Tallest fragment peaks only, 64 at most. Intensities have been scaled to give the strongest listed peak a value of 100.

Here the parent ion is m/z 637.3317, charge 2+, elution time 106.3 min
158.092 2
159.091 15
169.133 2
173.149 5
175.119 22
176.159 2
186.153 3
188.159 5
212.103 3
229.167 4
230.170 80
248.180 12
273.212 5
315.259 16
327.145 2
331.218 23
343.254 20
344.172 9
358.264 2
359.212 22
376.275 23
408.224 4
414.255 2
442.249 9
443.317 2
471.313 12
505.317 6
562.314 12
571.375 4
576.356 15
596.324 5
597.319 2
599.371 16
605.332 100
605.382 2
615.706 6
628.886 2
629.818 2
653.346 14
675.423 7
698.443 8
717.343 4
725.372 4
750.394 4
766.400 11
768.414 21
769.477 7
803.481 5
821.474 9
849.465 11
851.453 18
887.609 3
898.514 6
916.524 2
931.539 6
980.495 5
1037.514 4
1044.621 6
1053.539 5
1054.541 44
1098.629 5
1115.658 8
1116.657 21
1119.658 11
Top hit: (tmt)-EM(ox)PGGPVWR, 0.99
Explained intensity: 50% | Bonds covered: 4 of 8 | Taxon: Homo sapiens | Order not shown by the fragments: P3-G5, P6-W8
Marked peaks: 605.33 (precursor-CH4SO++) | 230.17 (whole tag) | 331.22 (a1) | 359.21 (b1) | 175.12 (y1) | 768.41 (y7) | 851.45 (y8-CH4SO) | 159.09 (imm. W) | 653.35 (b5-CH4SO) | 849.47 (b7-CH4SO) | 442.25 (b2-CH4SO) | 344.17 (y2-NH3) | 596.32 (b4-CH4SO) | 717.34 (b5) | 750.39 (b6-CH4SO) | 597.32 (y5-NH3) | 158.09 (y1-NH3)
Probably co-isolated: (tmt)-LQQVAEK(tmt) (2+, m/z 637.40): 376.28 (y1) | 471.31 (b2) | 505.32 (y2) | 576.36 (y3) | 599.37 (b3) | 675.42 (y4) | 698.44 (b4) | 769.48 (b5) | 803.48 (y5) | 898.51 (b6) | 931.54 (y6)

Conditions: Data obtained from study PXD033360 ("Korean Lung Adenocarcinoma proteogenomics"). Taxonomy: Homo sapiens. Sample conditions: material: lung tissue; clinical group: never-smoker lung adenocarcinoma without EGFR or ALK alteration; extract: tryptic peptides, high-pH reversed-phase fraction, global proteome; fraction: 3. Protein digestion was performed with trypsin. MS instrument: Q Exactive | fragmentation: HCD.